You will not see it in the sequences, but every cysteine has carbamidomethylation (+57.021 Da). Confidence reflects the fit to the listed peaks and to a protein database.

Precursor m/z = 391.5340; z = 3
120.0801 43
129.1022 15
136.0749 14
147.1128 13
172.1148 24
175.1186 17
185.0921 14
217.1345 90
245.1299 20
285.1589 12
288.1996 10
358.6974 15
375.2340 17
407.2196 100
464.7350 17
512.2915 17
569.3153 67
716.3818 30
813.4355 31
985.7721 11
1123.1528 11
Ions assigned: 175.1186 = y1, 288.1996 = y2, 375.2340 = y3, 512.2915 = y4, 569.3153 = y5, 285.1589 = y5(2+), 716.3818 = y6, 358.6974 = y6(2+), 813.4355 = y7, 407.2196 = y7(2+), 464.7350 = y8(2+), 245.1299 = b2, 217.1345 = a2, 120.0801 = imm F
Putative peptide: MLDPFGHSLR (0.99)
Mods: none | Elemental formula: C52H81N15O14S | Monoisotopic mass: 1171.5808 Da | Precursor mass error: -0.5 ppm | Matched intensity: 83% | Cleavages seen: 8 of 9 | Species: Caenorhabditis elegans | Stretches of unproven order: M1-L2

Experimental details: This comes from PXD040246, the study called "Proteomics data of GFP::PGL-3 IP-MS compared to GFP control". Source species: Caenorhabditis elegans. Sample details: material: embryos; treatment: heat stress (26 °C); extract: GFP-Trap immunoprecipitation. Digestion protease: trypsin. Precursors were fragmented using HCD; instrument: Orbitrap Exploris 480.